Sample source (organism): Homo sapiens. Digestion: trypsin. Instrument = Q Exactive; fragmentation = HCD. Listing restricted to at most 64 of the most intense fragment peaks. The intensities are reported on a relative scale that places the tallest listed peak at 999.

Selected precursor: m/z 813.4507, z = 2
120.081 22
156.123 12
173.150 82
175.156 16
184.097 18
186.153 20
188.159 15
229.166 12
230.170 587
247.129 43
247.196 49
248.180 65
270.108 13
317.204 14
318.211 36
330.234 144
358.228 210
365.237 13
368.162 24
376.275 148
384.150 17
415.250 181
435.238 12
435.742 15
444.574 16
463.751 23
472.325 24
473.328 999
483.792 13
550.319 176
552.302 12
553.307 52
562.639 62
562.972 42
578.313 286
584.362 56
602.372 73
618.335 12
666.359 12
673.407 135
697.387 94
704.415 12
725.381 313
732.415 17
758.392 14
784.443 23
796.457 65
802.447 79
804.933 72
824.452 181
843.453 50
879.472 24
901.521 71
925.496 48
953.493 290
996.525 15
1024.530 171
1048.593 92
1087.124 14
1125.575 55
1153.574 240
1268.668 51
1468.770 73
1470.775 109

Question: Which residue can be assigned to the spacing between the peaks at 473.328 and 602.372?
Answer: For a gap of 129.044, the match is glutamine (Q) with deamidation, with residue mass 129.043.

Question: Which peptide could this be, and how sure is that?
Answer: [TMT6plex]-QGYFVEAQ[Deamidated]PK[TMT6plex]
Conf.: 0.99

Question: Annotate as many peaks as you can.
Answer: 120.08: imm(F) | 230.17: intact tag | 330.23: a1 | 358.23: b1 | 368.16: internal GYF | 376.28: y1 | 415.25: b2 | 473.33: y2 | 550.32: a3 | 578.31: b3 | 584.36: y3-H2O | 602.37: y3 | 673.41: y4 | 697.39: a4 | 725.38: b4 | 784.44: y5-H2O | 796.46: a5 | 802.45: y5 | 804.93: p-NH3^2 | 824.45: b5 | 901.52: y6 | 925.50: a6 | 953.49: b6 | 1024.53: b7 | 1048.59: y7 | 1125.58: a8 | 1153.57: b8 | 1268.67: y9

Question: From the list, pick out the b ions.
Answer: b1, b2, b3, b4, b5, b6, b7 and b8.

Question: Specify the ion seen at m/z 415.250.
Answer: mz=415.250; ion=b2; description=the first 2 residues (QG), charge 1+